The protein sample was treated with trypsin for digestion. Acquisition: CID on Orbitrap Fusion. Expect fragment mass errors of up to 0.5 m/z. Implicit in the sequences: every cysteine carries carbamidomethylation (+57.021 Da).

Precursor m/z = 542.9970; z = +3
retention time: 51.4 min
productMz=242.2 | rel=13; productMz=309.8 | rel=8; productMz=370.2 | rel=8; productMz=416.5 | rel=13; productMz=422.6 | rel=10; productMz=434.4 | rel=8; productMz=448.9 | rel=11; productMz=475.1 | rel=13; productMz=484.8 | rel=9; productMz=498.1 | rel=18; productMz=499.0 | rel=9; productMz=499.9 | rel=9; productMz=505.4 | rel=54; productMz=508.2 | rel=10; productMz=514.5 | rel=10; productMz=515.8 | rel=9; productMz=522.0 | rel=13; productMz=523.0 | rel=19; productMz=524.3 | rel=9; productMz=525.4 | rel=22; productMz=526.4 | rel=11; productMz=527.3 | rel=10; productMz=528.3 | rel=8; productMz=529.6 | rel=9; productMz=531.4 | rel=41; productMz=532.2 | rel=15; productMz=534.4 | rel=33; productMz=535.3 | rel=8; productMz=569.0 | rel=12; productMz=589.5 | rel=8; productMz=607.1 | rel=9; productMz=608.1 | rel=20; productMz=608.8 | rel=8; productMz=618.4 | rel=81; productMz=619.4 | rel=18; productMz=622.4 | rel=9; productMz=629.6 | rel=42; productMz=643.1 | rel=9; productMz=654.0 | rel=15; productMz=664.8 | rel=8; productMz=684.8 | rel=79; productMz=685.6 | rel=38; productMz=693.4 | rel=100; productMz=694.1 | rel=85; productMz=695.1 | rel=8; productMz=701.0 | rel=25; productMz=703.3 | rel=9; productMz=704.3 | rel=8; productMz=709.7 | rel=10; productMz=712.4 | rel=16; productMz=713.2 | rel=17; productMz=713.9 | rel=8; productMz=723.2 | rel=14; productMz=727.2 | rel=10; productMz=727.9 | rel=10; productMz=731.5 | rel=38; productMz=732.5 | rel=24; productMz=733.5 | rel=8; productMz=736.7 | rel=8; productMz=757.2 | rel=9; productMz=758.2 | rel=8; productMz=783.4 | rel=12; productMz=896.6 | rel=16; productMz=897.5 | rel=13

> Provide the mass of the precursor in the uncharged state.
In daltons, 1625.969, from (m/z − 1.00728) × 3.

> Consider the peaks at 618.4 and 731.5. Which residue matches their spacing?
They sit 113.1 apart, and that matches leucine or isoleucine (L/I) (residue mass 113.1).

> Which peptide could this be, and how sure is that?
LKQNVEALLSDLKR
How sure: 99%

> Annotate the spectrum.
242.2	b2
370.2	b3
448.9	b8^2
505.4	b9^2
523.0	y9^2
531.4	y4
532.2	y4 isotope
618.4	y5
619.4	y5 isotope
629.6	y11^2
693.4	y12^2
712.4	b6
727.2	b13^2
731.5	y6
783.4	b7
896.6	b8

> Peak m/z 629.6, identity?
m/z 629.6 = y11^2; the last 11 residues (NVEALLSDLKR), charge 2+.

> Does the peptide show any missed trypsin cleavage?
The chain stayed uncut after K2 and K13, which makes 2.

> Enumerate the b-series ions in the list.
b2, b3, b6, b7, b8, b9 and b13.